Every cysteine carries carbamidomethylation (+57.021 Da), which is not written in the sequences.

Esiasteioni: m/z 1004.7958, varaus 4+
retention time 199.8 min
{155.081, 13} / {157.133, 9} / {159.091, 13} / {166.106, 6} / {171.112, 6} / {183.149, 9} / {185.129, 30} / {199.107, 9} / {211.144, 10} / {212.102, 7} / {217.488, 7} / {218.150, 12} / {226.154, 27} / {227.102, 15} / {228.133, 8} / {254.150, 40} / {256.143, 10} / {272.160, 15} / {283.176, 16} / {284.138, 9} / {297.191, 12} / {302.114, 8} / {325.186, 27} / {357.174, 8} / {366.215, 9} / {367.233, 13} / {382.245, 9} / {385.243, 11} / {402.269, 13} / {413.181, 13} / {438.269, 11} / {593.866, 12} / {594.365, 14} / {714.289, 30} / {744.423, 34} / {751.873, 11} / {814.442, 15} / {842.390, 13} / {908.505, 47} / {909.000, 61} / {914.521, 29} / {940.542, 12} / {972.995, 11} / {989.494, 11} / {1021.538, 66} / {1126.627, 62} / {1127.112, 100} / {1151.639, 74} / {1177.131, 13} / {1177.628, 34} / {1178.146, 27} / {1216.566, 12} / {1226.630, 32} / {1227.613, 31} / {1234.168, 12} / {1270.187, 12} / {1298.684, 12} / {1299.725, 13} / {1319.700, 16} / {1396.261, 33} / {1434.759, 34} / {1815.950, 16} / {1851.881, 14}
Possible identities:
- LASLKPGM[Oxidation]PWEPGVALTPLPEPGKVDYLEGLLNDALAK: probable
Modifications: oxidation on M8; Calculated mass: 4015.1380 Da; Cleavages seen: 16 of 37; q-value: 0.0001; Source protein: Probable glyceraldehyde-3-phosphate dehydrogenase (PA2323, Q9I1F5); Residues: 344-381; Taxon: Pseudomonas aeruginosa; Neutral mass: 4015.154 Da
Annotated peaks:
| m/z | ion |
|---|---|
| 218.150 | y2 +AK |
| 402.269 | y4 +AL |
| 744.423 | y7 +LND |
| 914.521 | y9 +GL |
| 1319.700 | y12 +YLE |
| 1434.759 | y13 +D |
| 1815.950 | y17 |
| 908.505 | y17 2+ |
| 1021.538 | y19 2+ +PE |
| 1126.627 | y21 2+ +PL |
| 1177.131 | y22 2+ +T |
| 185.129 | b2 +LA |
| 272.160 | b3 +S |
| 385.243 | b4 +L |
| 814.442 | b8 |
| 1226.630 | b11 +PWE |
| 1178.146 | b23 2+ |
| 254.150 | b3-H2O |
| 367.233 | b4-H2O |
| 297.191 | b6-NH3 2+ |
| 157.133 | a2 |
| 155.081 | internal PG |
| 171.112 | internal VA |
| 183.149 | internal PL-CO |
| 199.107 | internal TP |
| 211.144 | internal PL |
| 226.154 | internal KP |
| 227.102 | internal EP |
| 228.133 | internal LN |
| 256.143 | internal PW-CO |
| 283.176 | internal KPG |
| 284.138 | internal PW |
| 302.114 | internal PGM[Oxidation] |
| 325.186 | internal PGVA |
| 382.245 | internal PGKV |
| 413.181 | internal PWE |
| 438.269 | internal PGVAL |
| 714.289 | internal PGM[Oxidation]PWE |
| 159.091 | W immonium |
| 909.000 | y17 2+ isotope |
| 1177.628 | y22 2+ isotope |

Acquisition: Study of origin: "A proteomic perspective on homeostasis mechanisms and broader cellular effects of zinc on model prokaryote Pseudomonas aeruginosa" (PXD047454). Sample source (organism): Pseudomonas aeruginosa PAO1. The sample: material: cells; medium: M9 minimal medium; time: 16 h (mid-log phase). Digestion enzyme: trypsin. The instrument in this experiment was Q Exactive.